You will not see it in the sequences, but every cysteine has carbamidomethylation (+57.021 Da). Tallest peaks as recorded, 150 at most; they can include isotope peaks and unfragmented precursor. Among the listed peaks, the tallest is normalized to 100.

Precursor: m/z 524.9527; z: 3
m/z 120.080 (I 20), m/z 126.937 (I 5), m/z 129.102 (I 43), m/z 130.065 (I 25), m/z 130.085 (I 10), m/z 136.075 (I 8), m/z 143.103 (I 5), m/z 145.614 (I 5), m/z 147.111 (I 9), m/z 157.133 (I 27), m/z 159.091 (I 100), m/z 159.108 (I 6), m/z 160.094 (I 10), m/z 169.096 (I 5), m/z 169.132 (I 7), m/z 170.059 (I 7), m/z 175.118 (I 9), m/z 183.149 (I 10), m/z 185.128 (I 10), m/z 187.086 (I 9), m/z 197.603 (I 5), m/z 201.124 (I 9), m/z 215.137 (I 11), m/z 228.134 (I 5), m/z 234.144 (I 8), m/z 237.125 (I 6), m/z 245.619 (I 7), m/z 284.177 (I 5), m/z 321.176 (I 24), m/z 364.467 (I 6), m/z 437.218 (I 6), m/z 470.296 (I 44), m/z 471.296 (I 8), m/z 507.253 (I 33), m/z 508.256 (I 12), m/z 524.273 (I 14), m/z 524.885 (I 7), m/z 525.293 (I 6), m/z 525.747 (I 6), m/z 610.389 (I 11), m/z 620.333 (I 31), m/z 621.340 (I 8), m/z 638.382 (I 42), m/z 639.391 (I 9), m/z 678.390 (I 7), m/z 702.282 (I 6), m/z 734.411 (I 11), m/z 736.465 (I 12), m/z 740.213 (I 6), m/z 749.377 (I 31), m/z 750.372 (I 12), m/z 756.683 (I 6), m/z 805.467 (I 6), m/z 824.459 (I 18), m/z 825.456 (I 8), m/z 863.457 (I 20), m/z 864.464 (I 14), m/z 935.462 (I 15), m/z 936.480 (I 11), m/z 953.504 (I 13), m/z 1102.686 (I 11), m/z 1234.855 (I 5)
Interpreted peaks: 147.111 is y1 +K | 234.144 is y2 +S | 321.176 is y3 +S | 507.253 is y4 +W | 620.333 is y5 +L | 749.377 is y6 +E | 935.462 is y7 +W | 470.296 is b4 | 284.177 is b5++ +P | 638.382 is b6 +A | 824.459 is b7 +W | 953.504 is b8 +E | 129.102 is y1-H2O | 130.085 is y1-NH3 | 245.619 is y4-NH3++ | 936.480 is b8-NH3 | 610.389 is a6 | 169.096 is internal PA | 159.091 is imm. W | 160.094 is imm. W isotope | 471.296 is b4 isotope | 508.256 is y4 isotope | 621.340 is y5 isotope | 639.391 is b6 isotope | 825.456 is b7 isotope
Leading candidate: KLEVPAWELWSSK, 99%
Modifications: none; Monoisotopic mass: 1571.8348 Da; Intensity explained: 59%; Backbone bonds with an ion: 9 of 12; Species: Caenorhabditis elegans; Peptide ends: one end was not made by the enzyme

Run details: Sample organism: Caenorhabditis elegans. Conditions of this sample: material: embryos; treatment: heat stress (26 °C); extract: GFP-Trap immunoprecipitation. Proteolysis: trypsin. Spectra were recorded on Orbitrap Exploris 480 using HCD fragmentation.